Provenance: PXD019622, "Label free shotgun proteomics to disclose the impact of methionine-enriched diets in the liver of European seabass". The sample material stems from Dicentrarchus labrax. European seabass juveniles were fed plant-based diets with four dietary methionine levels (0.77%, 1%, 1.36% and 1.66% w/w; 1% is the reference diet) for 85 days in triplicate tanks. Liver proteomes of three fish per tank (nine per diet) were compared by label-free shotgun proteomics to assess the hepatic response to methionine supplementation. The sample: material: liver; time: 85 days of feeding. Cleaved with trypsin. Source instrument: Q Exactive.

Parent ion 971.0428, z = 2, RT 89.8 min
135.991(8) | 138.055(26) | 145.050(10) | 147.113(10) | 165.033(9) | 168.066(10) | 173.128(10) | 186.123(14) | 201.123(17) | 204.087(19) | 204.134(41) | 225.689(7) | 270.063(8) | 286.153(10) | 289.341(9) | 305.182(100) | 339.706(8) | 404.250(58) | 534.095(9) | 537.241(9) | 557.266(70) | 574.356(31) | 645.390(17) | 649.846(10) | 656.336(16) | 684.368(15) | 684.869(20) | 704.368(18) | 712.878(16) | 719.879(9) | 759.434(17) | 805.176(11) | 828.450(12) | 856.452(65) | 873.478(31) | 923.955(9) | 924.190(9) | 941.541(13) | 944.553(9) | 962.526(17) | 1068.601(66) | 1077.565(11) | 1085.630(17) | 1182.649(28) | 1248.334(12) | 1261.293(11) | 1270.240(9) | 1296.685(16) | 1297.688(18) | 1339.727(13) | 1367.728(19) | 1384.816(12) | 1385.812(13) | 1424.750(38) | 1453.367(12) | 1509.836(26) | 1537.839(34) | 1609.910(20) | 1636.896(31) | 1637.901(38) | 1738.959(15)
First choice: REVGDVSILVNNAGIVTGK
Conf.: 0.99
Other candidates: none
Matched intensity: 76%; Bonds covered: 13 of 18; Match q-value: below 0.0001; Source protein: Epidermal retinal dehydrogenase 2 (LOC127370060, A0A8P4K722); Location: 110-128; Species: Dicentrarchus labrax; Precursor neutral mass: 1940.071 Da; Order not fixed by the main ion series: R1-E2, V3-D5, S7-I8, L9-V10
Fragment matches: 147.113 -> y1+, 173.128 -> int SI-CO, 186.123 -> y2-H2O+, 201.123 -> int SI, 204.134 -> y2+, 286.153 -> b2+, 305.182 -> y3+, 404.250 -> y4+, 557.266 -> b5+, 574.356 -> y6+, 645.390 -> y7+, 656.336 -> b6+, 684.368 -> b13++, 684.869 -> b13++ iso1, 704.368 -> b14-NH3++, 712.878 -> b14++, 759.434 -> y8+, 856.452 -> b8+, 873.478 -> y9+, 962.526 -> precursor-NH3++, 1068.601 -> b10+, 1085.630 -> y11+, 1182.649 -> b11+, 1296.685 -> b12+, 1297.688 -> b12+ iso1, 1339.727 -> a13+, 1367.728 -> b13+, 1384.816 -> y14+, 1385.812 -> y14+ iso1, 1424.750 -> b14+, 1509.836 -> a15+, 1537.839 -> b15+, 1636.896 -> b16+, 1637.901 -> b16+ iso1